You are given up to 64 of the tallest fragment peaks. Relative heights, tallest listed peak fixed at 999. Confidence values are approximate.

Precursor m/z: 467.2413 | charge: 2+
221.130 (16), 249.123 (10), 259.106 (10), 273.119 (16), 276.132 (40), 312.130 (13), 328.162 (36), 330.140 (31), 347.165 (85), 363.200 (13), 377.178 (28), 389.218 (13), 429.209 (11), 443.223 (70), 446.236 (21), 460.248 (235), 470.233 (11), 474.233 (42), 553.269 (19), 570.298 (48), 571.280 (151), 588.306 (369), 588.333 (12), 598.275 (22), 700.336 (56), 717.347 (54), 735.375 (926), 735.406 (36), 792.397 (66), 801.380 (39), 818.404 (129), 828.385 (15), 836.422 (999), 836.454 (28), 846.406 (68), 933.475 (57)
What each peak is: y4 (474.233) | y5 +P (571.280) | b3 +AKY (363.200) | b4 +P (460.248) | y5-H2O (553.269) | b4-NH3 (443.223) | precursor (933.475)
First choice: AKYPDSPR
Chance of being right: 75%

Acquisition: organism=Bos taurus. Recorded for this sample: strain: Holstein (donor dams); material: pooled embryos; setting: developed in vivo; time: 8-12 cell stage. Digested with trypsin. Instrument = timsTOF Pro.